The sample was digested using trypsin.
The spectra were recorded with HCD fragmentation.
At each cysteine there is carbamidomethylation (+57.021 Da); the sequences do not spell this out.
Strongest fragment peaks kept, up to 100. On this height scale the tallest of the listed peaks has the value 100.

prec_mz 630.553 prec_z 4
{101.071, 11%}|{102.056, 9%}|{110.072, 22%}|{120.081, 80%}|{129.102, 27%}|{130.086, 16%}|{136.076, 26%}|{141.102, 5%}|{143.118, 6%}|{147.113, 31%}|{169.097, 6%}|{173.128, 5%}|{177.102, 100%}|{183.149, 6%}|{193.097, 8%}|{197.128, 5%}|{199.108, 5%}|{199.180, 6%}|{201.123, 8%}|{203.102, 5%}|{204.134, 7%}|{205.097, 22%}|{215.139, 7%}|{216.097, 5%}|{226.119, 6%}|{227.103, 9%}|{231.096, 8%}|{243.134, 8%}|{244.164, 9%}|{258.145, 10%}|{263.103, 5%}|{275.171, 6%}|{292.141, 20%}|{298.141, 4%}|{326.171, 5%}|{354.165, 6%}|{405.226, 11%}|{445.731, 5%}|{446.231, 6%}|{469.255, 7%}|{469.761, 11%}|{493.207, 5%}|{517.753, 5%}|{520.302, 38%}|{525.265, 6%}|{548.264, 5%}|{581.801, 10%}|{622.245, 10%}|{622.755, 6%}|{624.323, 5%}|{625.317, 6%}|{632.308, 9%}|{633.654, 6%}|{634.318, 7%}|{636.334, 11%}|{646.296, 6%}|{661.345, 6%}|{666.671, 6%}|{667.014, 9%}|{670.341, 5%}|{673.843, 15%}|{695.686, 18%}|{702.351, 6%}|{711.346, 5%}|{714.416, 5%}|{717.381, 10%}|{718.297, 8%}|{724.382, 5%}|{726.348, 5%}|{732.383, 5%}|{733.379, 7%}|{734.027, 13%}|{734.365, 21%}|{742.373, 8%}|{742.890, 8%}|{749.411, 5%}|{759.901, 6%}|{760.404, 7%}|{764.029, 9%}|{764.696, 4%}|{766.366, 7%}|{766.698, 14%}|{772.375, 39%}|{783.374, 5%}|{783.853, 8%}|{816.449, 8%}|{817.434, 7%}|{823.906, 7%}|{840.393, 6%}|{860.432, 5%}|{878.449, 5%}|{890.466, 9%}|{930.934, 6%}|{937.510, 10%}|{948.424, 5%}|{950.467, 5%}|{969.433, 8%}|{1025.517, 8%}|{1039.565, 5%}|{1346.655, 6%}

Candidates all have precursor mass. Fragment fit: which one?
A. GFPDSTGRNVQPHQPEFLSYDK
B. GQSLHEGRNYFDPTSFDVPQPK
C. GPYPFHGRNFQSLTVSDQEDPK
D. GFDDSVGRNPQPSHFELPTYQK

D
Looking at matched b and y ions, we get 5 for A, 2 for B, 4 for C and 17 for D.

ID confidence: confident, 99%
What each peak is: 147.113 is y1 | 275.171 is y2 | 636.334 is y5 | 749.411 is y6 | 878.449 is y7 | 1025.517 is y8 | 581.801 is y9 2+ | 625.317 is y10 2+ | 1346.655 is y11 | 673.843 is y11 2+ | 633.654 is y16 3+ | 666.671 is y17 3+ | 695.686 is y18 3+ | 734.027 is y19 3+ | 772.375 is y20 3+ | 205.097 is b2 | 948.424 is b9 | 129.102 is y1-H2O | 130.086 is y1-NH3 | 258.145 is y2-NH3 | 732.383 is y6-NH3 | 177.102 is a2 | 199.108 is PT internal | 215.139 is EL-CO internal | 226.119 is PQ internal | 243.134 is EL internal | 263.103 is FD internal | 711.346 is PSHFEL internal | 101.071 is immonium Q | 102.056 is immonium E | 110.072 is immonium H | 120.081 is immonium F | 136.076 is immonium Y | 734.365 is y19 3+ 13C